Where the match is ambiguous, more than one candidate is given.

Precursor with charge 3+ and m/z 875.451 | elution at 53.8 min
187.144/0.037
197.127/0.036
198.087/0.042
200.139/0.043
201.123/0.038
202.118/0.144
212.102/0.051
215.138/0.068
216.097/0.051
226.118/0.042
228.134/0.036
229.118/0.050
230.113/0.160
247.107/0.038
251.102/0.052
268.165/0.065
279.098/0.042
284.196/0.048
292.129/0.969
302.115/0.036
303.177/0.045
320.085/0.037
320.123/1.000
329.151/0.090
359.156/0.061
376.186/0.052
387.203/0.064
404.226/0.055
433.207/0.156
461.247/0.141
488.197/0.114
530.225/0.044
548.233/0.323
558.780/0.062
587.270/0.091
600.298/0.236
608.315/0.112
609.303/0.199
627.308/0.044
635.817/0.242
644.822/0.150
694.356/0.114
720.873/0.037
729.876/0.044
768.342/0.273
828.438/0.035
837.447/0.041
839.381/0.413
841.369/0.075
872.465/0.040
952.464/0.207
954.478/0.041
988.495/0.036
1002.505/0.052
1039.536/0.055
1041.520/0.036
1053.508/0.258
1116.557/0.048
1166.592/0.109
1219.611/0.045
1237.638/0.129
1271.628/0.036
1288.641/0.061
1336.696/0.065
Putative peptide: (cam)-TAEEVKSTVNTAVALTLAC(cam)FGTQR (more likely than not, 70%)
Measured neutral mass: 2623.331 Da
Peak annotations:
187.144/0.037 "int. LT-CO"
197.127/0.036 "int. LT-H2O"
198.087/0.042 "int. NT-H2O"
200.139/0.043 "n/a"
201.123/0.038 "int. TV"
202.118/0.144 "a2"
212.102/0.051 "b2-H2O"
215.138/0.068 "int. LT"
216.097/0.051 "int. NT"
226.118/0.042 "n/a"
228.134/0.036 "n/a"
229.118/0.050 "int. EV"
230.113/0.160 "b2"
247.107/0.038 "n/a"
251.102/0.052 "n/a"
268.165/0.065 "n/a"
279.098/0.042 "n/a"
284.196/0.048 "int. VAL"
292.129/0.969 "n/a"
302.115/0.036 "n/a"
303.177/0.045 "y2"
320.085/0.037 "n/a"
320.123/1.000 "n/a"
329.151/0.090 "n/a"
359.156/0.061 "b3"
376.186/0.052 "n/a"
387.203/0.064 "y3-NH3"
404.226/0.055 "y3"
433.207/0.156 "n/a"
461.247/0.141 "y4"
488.197/0.114 "b4"
530.225/0.044 "n/a"
548.233/0.323 "n/a"
558.780/0.062 "b10^2"
587.270/0.091 "b5"
600.298/0.236 "b11-H2O^2"
608.315/0.112 "y5"
609.303/0.199 "b11^2"
627.308/0.044 "n/a"
635.817/0.242 "b12-H2O^2"
644.822/0.150 "b12^2"
694.356/0.114 "b13^2"
720.873/0.037 "b14-H2O^2"
729.876/0.044 "b14^2"
768.342/0.273 "y6"
828.438/0.035 "b16-NH3^2"
837.447/0.041 "n/a"
839.381/0.413 "y7"
841.369/0.075 "n/a"
872.465/0.040 "n/a"
952.464/0.207 "y8"
954.478/0.041 "n/a"
988.495/0.036 "n/a"
1002.505/0.052 "b9"
1039.536/0.055 "n/a"
1041.520/0.036 "n/a"
1053.508/0.258 "y9"
1116.557/0.048 "b10"
1166.592/0.109 "y10"
1219.611/0.045 "y11-H2O"
1237.638/0.129 "y11"
1271.628/0.036 "n/a"
1288.641/0.061 "b12"
1336.696/0.065 "y12"

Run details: Runs compare knockout and wild-type samples across two acquisition batches. The later batch pairs liver and lung samples from individual knockout and wild-type animals; the earlier batch splits samples into H and L groups. Peptides were generated by digestion with trypsin. Precursor fragmentation: HCD.